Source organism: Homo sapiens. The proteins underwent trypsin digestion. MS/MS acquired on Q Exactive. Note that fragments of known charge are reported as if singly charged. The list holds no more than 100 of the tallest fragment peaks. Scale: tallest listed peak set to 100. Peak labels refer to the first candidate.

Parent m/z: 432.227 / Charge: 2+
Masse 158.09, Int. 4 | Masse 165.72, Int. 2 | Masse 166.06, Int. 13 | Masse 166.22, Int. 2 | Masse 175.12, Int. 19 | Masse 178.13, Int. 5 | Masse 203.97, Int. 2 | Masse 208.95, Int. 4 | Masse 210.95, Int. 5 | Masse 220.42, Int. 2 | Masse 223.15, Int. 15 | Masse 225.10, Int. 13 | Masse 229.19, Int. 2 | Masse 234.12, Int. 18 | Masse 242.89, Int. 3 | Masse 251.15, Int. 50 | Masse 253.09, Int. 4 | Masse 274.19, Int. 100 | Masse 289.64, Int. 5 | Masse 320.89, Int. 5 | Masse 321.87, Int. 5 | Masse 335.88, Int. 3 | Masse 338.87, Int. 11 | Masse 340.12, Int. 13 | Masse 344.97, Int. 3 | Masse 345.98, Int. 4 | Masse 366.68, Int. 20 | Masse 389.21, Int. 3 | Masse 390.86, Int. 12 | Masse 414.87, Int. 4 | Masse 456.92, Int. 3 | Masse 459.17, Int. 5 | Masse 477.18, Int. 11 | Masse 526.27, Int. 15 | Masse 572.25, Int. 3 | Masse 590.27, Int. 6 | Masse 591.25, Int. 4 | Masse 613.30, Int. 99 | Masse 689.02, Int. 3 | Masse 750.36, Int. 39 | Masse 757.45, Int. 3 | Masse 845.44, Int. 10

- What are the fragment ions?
  175.12: y1 +R
274.19: y2 +V
389.21: y3 +D
526.27: y4 +H
613.30: y5 +S
750.36: y6 +H
251.15: b2 +LH
590.27: b5 +SHD
158.09: y1-NH3
366.68: y6-H2O++
572.25: b5-H2O
223.15: a2
225.10: internal-HS
253.09: internal-HD
340.12: internal-SHD
477.18: internal-HSHD

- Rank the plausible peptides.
  - LHSHDVR	confident, 99%

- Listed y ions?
  y1, y2, y3, y4, y5 and y6.

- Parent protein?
  Stromal cell-derived factor 2 (SDF2, Q99470), residues 41 to 47.

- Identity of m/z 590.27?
  m/z 590.27 is assigned as b5, that is, the first 5 residues (LHSHD), charge 1+.

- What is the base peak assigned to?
  The signal at m/z 274.19 is annotated y2: the last 2 residues (VR), charge 1+.